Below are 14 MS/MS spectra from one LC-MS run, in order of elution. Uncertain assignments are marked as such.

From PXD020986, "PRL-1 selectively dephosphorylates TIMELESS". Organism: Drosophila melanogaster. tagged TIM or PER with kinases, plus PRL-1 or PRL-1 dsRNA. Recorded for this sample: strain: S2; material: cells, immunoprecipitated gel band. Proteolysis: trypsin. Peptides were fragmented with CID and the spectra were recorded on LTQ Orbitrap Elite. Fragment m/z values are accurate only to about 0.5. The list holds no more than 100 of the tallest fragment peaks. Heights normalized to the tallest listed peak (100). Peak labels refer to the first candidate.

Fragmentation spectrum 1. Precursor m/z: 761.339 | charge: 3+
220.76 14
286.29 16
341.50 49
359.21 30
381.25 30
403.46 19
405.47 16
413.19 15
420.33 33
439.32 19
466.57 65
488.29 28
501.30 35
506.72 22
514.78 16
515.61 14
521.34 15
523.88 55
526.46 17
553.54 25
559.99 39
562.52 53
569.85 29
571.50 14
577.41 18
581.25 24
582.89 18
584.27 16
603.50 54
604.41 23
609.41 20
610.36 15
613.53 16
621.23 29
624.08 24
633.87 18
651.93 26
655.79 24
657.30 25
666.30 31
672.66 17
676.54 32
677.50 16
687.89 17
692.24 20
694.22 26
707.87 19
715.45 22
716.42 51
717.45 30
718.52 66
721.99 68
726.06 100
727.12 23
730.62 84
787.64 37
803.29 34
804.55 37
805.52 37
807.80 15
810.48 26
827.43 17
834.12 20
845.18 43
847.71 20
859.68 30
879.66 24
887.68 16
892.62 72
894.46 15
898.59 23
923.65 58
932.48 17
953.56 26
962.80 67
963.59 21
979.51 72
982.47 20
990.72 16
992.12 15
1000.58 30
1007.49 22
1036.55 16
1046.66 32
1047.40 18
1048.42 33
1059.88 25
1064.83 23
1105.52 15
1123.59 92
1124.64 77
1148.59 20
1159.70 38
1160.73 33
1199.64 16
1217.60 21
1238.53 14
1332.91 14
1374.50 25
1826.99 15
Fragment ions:
ion	m/z
y_3 2+	220.76
y_4	603.50
y_5	718.52
y_6	805.52
y_7	892.62
y_8	979.51
y_10	1123.59
y_10 2+	562.52
y_11 3+	413.19
y_17	1826.99
y_18 2+	962.80
y_19 3+	694.22
b_8	804.55
b_9	932.48
b_10	1046.66
b_10 2+	523.88
b_11	1159.70
b_19 2+	990.72
y_2-NH3	286.29
y_10-H2O 2+	553.54
y_18-H2O 2+	953.56
b_4-NH3	439.32
b_5-NH3	526.46
b_11-H2O 2+	571.50
b_15-H2O 2+	730.62
b_3 or b_7 2+	359.21
y_4 13C	604.41
y_10 13C	1124.64
b_11 13C	1160.73
Best match: SDRPSSSSQNIGSSSSN[Deamidated]YHQR (80%) / SDRPSSSSQNIGSSSSNYHQ[Deamidated]R (10%)
The fragments leave the site open.

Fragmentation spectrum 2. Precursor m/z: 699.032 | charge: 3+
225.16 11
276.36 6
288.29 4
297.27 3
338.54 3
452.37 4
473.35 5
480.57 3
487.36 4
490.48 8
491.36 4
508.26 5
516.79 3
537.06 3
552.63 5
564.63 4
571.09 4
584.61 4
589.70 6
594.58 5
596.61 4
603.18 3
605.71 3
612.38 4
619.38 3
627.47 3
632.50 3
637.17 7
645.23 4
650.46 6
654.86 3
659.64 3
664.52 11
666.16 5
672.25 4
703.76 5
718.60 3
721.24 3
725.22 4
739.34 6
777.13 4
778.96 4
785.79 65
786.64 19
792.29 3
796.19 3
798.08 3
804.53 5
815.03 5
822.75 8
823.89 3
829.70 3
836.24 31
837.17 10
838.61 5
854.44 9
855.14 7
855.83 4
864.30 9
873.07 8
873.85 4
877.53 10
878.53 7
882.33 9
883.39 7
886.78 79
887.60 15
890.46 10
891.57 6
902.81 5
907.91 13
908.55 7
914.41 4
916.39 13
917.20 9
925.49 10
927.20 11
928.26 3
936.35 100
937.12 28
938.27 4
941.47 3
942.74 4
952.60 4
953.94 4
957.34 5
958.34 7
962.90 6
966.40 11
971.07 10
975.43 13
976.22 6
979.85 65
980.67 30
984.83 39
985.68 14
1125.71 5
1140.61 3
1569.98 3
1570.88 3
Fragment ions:
ion	m/z
y_6	619.38
y_9	890.46
y_15	1569.98
y_15 2+	785.79
y_16 2+	836.24
y_17 2+	886.78
y_18 2+	936.35
y_19 2+	979.85
b_2	225.16
b_17 2+	882.33
b_18 2+	925.49
b_19 2+	975.43
y_5-H2O	473.35
y_17-H2O 2+	877.53
y_18-H2O 2+	927.20
b_5-H2O	508.26
b_18-H2O 2+	916.39
b_19-H2O 2+ or b_19-NH3 2+	966.40
y_9 13C	891.57
y_15 13C	1570.88
Best match: HSVTTPAQVQRPSSQSASVK (99%)

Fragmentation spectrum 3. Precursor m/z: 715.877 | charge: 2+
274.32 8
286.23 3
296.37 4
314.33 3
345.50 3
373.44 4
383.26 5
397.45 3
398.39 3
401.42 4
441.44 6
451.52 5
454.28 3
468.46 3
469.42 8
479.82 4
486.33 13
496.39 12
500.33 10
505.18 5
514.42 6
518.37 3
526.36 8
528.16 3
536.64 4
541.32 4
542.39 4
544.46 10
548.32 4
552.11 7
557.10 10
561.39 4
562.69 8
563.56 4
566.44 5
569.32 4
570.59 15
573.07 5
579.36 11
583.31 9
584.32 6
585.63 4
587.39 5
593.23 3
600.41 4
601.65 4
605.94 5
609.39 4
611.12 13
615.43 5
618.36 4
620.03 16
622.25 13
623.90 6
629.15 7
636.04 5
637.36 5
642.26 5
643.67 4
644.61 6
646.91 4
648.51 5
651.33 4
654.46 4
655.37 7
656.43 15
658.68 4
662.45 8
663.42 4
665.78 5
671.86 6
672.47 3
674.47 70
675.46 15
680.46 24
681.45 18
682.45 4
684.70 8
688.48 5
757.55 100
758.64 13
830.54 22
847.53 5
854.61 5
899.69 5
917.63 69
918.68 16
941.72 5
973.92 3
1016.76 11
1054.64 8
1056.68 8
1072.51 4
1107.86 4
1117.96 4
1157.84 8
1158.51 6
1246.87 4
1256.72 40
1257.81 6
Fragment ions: none
Best match: no reliable match

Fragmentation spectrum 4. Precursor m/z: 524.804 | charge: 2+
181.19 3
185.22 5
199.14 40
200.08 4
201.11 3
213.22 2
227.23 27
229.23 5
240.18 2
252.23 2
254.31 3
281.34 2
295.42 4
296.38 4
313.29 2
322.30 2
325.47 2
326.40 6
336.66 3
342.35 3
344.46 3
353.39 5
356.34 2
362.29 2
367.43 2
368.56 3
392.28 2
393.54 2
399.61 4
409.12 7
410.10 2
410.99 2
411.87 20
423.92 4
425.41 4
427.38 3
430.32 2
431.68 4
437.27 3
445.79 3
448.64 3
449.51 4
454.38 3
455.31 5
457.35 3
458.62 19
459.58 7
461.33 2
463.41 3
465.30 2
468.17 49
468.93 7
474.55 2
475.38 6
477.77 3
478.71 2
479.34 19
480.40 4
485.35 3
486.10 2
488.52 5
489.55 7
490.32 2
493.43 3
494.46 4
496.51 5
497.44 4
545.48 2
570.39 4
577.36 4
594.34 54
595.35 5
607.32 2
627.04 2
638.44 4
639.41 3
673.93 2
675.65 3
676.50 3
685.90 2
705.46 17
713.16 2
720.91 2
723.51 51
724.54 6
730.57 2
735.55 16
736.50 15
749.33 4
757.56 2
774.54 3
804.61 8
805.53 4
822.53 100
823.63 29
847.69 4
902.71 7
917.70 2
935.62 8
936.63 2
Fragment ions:
ion	m/z
y_4	479.34
y_5	594.34
y_6	723.51
y_7	822.53
y_7 2+	411.87
y_8	935.62
y_8 2+	468.17
b_2	227.23
b_3	326.40
b_4	455.31
b_5	570.39
b_7	774.54
y_5-NH3	577.36
y_6-H2O	705.46
a_2	199.14
y_4 13C	480.40
y_5 13C	595.35
y_6 13C	724.54
y_7 13C	823.63
y_8 13C	936.63
Best match: ILVEN[Deamidated]GFKK (99%)

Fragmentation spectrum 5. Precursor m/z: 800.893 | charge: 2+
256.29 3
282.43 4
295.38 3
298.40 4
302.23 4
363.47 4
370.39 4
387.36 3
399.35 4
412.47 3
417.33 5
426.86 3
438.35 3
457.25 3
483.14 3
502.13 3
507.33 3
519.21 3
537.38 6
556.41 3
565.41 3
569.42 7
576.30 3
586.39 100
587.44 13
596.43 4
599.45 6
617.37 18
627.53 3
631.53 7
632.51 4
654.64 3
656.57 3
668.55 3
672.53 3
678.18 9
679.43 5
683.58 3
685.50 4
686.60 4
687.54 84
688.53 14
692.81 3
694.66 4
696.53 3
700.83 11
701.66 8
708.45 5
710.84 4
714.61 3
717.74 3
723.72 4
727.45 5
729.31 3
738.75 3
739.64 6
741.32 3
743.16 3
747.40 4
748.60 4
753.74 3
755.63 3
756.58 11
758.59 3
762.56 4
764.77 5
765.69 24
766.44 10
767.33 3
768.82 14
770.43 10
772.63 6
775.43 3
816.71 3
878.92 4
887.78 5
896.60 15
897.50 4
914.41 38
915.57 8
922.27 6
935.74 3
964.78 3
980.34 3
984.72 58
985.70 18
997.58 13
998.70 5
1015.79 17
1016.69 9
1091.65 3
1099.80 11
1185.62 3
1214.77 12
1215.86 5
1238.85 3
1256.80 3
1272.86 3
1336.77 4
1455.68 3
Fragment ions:
ion	m/z
y_6	586.39
y_7	687.54
y_9	887.78
y_10	984.72
y_11	1099.80
y_12	1214.77
b_3	387.36
b_5	617.37
b_8	914.41
b_9	1015.79
b_12	1256.80
y_6-NH3	569.42
b_5-H2O	599.45
b_6-H2O	696.53
b_8-H2O	896.60
b_9-H2O	997.58
b_12-H2O	1238.85
y_6 13C	587.44
y_7 13C	688.53
b_8-H2O 13C	897.50
b_8 13C	915.57
y_10 13C	985.70
b_9-H2O 13C	998.70
b_9 13C	1016.69
y_12 13C	1215.86
Best match: [Carbamidomethyl]-SIEDDPSITPGSVAR (35%) / SIE[Carbamidomethyl]DDPSITPGSVAR (35%)
The fragments leave the site open.

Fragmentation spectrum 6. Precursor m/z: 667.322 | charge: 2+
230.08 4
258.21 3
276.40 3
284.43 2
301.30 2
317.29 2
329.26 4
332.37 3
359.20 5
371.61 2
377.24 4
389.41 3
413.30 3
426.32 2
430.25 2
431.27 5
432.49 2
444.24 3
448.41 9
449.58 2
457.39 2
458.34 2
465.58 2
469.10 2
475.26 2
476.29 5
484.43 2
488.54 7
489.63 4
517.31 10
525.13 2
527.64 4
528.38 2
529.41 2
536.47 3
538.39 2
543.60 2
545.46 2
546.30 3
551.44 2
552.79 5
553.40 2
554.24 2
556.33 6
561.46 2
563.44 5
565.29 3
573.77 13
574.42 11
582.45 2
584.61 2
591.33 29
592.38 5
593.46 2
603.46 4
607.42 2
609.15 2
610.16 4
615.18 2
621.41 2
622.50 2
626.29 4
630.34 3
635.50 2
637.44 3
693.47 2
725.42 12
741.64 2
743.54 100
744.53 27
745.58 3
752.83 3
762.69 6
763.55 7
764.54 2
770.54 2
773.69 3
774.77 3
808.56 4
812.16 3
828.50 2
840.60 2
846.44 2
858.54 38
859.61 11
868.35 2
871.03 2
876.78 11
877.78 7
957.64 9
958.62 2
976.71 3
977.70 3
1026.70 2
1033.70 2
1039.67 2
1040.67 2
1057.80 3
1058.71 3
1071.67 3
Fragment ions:
ion	m/z
y_3	389.41
y_7	743.54
y_8	858.54
y_9	957.64
y_10	1071.67
b_3	377.24
b_4	476.29
b_5	591.33
b_8	846.44
y_7-H2O	725.42
y_8-H2O	840.60
b_3-H2O	359.20
b_5-NH3	574.42
a_4	448.41
a_5	563.44
b_5 13C	592.38
y_7 13C	744.53
y_8 13C	859.61
y_9 13C	958.62
Best match: FN[Deamidated]NVDPGTVVDR (80%) / FNN[Deamidated]VDPGTVVDR (15%)
The fragments leave the site open.

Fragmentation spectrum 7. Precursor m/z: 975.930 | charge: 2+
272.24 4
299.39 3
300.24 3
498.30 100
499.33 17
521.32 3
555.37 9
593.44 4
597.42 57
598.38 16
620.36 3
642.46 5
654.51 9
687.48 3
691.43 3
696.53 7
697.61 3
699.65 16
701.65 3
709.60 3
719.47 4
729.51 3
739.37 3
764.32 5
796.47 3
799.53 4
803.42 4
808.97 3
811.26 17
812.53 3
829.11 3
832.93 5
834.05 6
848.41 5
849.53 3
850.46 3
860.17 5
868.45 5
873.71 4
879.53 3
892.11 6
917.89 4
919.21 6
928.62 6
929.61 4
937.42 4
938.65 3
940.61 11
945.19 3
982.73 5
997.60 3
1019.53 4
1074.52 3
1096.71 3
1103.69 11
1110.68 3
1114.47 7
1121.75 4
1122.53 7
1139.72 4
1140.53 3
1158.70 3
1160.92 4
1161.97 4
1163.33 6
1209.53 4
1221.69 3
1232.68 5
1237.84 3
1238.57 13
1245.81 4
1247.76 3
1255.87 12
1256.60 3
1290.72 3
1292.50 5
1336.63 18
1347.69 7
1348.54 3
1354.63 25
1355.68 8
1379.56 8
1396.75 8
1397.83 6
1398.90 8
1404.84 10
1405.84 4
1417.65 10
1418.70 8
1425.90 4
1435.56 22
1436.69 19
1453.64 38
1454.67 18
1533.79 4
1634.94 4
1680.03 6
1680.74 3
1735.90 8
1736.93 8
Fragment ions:
ion	m/z
y_2	272.24
y_4	498.30
y_5	597.42
y_6	696.53
y_8	940.61
y_9	1103.69
y_10	1232.68
y_11	1347.69
y_13	1634.94
y_14	1735.90
y_14 2+	868.45
b_6	719.47
b_7	848.41
b_9	1140.53
b_11	1354.63
b_12	1453.64
b_3-NH3	300.24
b_9-H2O	1122.53
b_10-NH3	1238.57
b_11-H2O	1336.63
b_12-H2O	1435.56
a_6	691.43
y_4 13C	499.33
y_5 13C	598.38
y_6 13C	697.61
b_7 13C	849.53
y_11 13C	1348.54
b_11 13C	1355.68
b_12 13C	1454.67
y_14 13C	1736.93
Best match: SQTTE[Carbamidomethyl]DEYEDVVPEPR (40%) / SQTTED[Carbamidomethyl]EYEDVVPEPR (35%)
The fragments leave the site open.

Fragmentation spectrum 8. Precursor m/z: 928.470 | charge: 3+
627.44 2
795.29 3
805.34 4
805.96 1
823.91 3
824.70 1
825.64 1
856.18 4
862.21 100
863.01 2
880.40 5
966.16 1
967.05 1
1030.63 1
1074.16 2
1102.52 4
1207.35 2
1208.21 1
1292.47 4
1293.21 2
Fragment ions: none
Best match: unassigned

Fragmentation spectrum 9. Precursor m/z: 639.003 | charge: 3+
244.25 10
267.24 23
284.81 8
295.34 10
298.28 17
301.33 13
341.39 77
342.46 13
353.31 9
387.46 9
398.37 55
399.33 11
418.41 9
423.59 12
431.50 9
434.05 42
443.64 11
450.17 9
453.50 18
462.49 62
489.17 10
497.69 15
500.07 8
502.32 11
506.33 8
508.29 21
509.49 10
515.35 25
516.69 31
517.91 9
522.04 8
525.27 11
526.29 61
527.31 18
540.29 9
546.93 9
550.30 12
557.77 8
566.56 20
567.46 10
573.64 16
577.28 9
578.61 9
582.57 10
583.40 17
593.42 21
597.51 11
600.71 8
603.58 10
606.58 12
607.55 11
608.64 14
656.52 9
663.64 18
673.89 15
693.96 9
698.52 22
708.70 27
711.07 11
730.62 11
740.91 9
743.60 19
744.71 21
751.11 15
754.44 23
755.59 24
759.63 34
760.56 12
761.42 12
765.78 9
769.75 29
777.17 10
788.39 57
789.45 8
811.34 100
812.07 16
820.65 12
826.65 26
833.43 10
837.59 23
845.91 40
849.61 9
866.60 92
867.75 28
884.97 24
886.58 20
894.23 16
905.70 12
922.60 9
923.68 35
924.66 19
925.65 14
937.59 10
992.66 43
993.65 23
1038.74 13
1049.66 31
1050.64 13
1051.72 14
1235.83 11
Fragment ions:
ion	m/z
y_2	244.25
y_3	341.39
y_6	698.52
y_8	866.60
y_8 2+	434.05
y_9	937.59
y_10	1038.74
y_15 2+	811.34
b_2	295.34
b_9	1049.66
b_12 2+	673.89
b_13 2+	730.62
b_14 2+	788.39
b_9-H2O 2+	516.69
a_2	267.24
y_8 13C	867.75
b_9 13C	1050.64
Best match: FFNSK[Carbamidomethyl]PVTAPAELDPPK (40%) / [Carbamidomethyl]-FFNSKPVTAPAELDPPK (25%)
The fragments leave the site open.

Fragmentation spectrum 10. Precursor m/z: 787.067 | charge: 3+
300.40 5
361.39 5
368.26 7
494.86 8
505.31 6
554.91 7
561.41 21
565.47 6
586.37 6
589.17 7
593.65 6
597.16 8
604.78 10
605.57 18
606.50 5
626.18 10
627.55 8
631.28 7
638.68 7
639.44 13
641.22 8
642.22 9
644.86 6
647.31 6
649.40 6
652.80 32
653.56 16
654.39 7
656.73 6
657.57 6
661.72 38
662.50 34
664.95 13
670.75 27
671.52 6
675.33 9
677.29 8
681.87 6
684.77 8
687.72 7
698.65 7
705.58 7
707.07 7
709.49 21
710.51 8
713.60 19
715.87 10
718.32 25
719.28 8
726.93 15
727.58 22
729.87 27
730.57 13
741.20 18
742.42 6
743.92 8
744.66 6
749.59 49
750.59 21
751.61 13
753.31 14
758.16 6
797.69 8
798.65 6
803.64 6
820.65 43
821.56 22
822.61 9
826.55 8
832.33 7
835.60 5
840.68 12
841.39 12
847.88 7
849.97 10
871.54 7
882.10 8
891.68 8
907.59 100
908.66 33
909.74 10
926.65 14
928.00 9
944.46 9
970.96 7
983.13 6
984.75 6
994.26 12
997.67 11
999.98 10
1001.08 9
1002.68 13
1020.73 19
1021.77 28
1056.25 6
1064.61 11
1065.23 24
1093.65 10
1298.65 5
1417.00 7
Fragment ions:
ion	m/z
y_3	361.39
y_5	561.41
y_6	662.50
y_7	749.59
y_8	820.65
y_9	907.59
y_10	1020.73
b_2	300.40
b_10	926.65
b_11	997.67
b_14 2+	670.75
b_15 2+	726.93
b_22 2+	1064.61
y_8-NH3	803.64
y_22-H2O 2+	1021.77
b_14-H2O 2+	661.72
b_18-H2O 2+	840.68
a_8	713.60
y_7 13C	750.59
y_8 13C	821.56
y_9 13C	908.66
Best match: [Carbamidomethyl]-NKGAGQGAGQAQTLISASTSLEGR (35%) / NK[Carbamidomethyl]GAGQGAGQAQTLISASTSLEGR (25%)
The fragments leave the site open.

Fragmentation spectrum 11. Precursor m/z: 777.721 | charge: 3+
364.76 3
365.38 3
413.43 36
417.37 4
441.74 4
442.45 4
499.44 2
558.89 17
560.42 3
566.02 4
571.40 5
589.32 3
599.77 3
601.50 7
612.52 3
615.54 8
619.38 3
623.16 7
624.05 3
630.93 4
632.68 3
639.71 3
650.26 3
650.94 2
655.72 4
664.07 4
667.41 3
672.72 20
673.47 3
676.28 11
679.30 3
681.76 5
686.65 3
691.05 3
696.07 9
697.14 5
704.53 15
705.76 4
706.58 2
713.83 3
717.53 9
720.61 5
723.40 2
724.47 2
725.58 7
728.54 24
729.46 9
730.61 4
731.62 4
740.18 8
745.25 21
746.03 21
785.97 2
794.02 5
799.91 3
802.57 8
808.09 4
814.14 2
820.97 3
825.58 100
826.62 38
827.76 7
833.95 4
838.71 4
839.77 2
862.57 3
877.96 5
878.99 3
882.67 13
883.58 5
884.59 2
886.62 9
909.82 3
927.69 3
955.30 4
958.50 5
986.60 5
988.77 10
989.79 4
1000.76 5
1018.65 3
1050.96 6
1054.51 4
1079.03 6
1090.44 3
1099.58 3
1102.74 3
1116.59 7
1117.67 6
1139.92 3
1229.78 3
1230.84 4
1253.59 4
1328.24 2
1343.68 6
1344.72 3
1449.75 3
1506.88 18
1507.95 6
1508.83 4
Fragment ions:
ion	m/z
y_6	560.42
y_8	728.54
y_9	825.58
y_9 2+	413.43
y_10	988.77
y_11	1102.74
b_9	1116.59
b_9 2+	558.89
b_10	1229.78
b_10 2+	615.54
b_11	1343.68
b_11 2+	672.72
b_12	1506.88
b_13 2+	802.57
b_15 2+	886.62
b_17 2+	986.60
b_9-NH3	1099.58
b_12-H2O 2+	745.25
y_8 13C	729.46
y_9 13C	826.62
y_10 13C	989.79
b_11 13C	1344.72
b_12 13C	1507.95
Best match: [Carbamidomethyl]-VPHVQGYYDLNYPPASLGAGR (40%) / VPH[Carbamidomethyl]VQGYYDLNYPPASLGAGR (25%) / VPHVQGYYD[Carbamidomethyl]LNYPPASLGAGR (10%)
The fragments leave the site open.

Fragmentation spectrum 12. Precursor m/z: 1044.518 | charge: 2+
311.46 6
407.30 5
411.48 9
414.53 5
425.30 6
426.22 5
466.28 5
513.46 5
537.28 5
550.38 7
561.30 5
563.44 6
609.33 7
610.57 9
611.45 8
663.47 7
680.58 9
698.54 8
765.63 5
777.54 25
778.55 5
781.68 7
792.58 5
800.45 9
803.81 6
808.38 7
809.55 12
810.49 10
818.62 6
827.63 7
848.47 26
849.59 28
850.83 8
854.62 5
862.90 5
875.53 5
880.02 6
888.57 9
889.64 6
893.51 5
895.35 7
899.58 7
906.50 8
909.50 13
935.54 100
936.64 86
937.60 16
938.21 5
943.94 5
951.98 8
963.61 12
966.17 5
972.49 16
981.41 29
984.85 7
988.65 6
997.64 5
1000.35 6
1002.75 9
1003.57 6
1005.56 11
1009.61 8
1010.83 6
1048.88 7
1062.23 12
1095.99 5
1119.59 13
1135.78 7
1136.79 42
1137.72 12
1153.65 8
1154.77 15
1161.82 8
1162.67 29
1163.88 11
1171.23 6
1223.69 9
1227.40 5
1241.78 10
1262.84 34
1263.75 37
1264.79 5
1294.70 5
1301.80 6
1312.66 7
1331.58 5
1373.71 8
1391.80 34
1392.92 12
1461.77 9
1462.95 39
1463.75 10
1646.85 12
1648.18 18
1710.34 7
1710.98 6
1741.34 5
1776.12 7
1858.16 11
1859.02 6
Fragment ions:
ion	m/z
y_5	561.30
y_7	777.54
y_8	848.47
y_9	935.54
y_11	1161.82
y_12	1262.84
y_14	1461.77
y_16	1646.85
y_19 2+	951.98
b_9	698.54
b_13	1153.65
y_13-NH3	1373.71
b_6-NH3	425.30
b_8-H2O	609.33
b_9-H2O	680.58
b_10-H2O	808.38
b_10-NH3	809.55
b_11-H2O	909.50
b_13-H2O	1135.78
b_13-NH3	1136.79
b_14-NH3	1223.69
b_15-NH3	1294.70
b_19-NH3	1710.98
a_11	899.58
y_7 13C	778.55
b_13-NH3 13C	1137.72
Best match: GAGQGAGQAQTLISAS[Formyl]TSLEGR (50%) / GAGQGAGQAQTLISAST[Formyl]SLEGR (30%) / GAGQGAGQAQTLISASTS[Formyl]LEGR (10%)
The fragments leave the site open.

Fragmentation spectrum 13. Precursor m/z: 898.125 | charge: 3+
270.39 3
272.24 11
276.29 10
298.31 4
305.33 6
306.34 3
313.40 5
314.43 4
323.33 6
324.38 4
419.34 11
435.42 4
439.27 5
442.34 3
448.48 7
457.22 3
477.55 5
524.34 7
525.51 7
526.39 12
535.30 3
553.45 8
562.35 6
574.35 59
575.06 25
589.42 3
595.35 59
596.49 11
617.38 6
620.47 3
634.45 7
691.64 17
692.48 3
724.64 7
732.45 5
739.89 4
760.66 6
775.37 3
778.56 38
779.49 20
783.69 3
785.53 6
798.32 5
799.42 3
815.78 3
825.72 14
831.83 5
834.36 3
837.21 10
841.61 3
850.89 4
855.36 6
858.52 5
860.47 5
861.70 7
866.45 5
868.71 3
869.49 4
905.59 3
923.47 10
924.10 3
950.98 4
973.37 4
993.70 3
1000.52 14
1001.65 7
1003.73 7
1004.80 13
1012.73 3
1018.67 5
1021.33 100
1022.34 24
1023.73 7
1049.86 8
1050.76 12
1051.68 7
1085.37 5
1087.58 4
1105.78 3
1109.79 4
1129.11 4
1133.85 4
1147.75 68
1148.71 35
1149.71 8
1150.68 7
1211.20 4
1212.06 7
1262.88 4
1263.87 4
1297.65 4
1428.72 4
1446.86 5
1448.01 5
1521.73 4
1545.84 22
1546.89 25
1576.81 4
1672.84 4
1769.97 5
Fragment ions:
ion	m/z
y_2	272.24
y_5	595.35
y_6	724.64
y_7	825.72
y_9	1050.76
y_10	1147.75
y_10 2+	574.35
y_11	1262.88
y_15	1672.84
y_15 2+	837.21
y_17 2+	923.47
y_19 2+	1021.33
y_20 2+	1085.37
b_2	323.33
b_4	524.34
b_14	1545.84
b_19 2+	1049.86
b_22 2+	1211.20
b_3-H2O	419.34
b_5-H2O	634.45
y_5 13C	596.49
y_9 13C	1051.68
y_10 13C	1148.71
b_14 13C	1546.89
Best match: [Formyl]-FFNSKPVTAPAELDPPKTEPPEPR (70%) / FFNS[Formyl]KPVTAPAELDPPKTEPPEPR (15%)
The fragments leave the site open.

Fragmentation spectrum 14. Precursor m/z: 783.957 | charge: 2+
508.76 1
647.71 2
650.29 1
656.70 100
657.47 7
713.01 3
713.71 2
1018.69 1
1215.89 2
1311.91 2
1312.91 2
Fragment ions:
ion	m/z
y_9	1018.69
y_12	1311.91
y_12 2+	656.70
y_13 2+	713.01
y_12-H2O 2+	647.71
Best match: AAIPPVTLTESLLNK (90%)